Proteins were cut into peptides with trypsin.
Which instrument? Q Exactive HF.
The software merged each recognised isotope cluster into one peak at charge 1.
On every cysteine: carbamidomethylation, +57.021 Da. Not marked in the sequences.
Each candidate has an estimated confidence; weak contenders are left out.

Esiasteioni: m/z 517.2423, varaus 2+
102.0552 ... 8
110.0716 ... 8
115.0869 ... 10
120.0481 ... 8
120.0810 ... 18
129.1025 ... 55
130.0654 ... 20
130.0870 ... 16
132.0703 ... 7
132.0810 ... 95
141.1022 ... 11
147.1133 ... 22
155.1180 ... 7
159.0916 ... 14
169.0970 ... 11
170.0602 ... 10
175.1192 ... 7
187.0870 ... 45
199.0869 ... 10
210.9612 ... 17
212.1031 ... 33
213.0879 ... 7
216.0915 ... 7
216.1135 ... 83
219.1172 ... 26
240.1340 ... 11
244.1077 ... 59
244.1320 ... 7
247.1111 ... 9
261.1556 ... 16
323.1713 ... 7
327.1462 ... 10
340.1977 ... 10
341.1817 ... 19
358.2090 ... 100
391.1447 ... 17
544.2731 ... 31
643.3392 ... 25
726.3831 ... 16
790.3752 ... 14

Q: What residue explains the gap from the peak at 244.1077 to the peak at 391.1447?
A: The interval measures 147.0370 and matches methionine (M) with oxidation, residue mass 147.0354.

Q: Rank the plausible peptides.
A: GWM[Oxidation]VGEPNK, probability 99%

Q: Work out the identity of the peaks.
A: y3 at 358.2090, a2 at 216.1135, b2 at 244.1077, y1-H2O at 129.1025, internal PN at 212.1031, y5 at 544.2731, internal M[Oxidation]V-CO at 219.1172, y6 at 643.3392, y1 at 147.1133, y3-NH3 at 341.1817, b3 at 391.1447, y2 at 261.1556, y7-CH4SO at 726.3831, y1-NH3 at 130.0870, y7 at 790.3752, W immonium at 159.0916, y3-H2O at 340.1977, b3-CH4SO at 327.1462, internal M[Oxidation]V at 247.1111, E immonium at 102.0552, y4++ at 244.1320

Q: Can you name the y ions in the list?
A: y1, y2, y3, y4, y5, y6 and y7.

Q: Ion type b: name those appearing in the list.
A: b2 and b3.

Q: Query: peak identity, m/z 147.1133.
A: m/z 147.1133 is assigned as y1, that is, the last residue (K), charge 1+.

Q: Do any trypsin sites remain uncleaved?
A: None.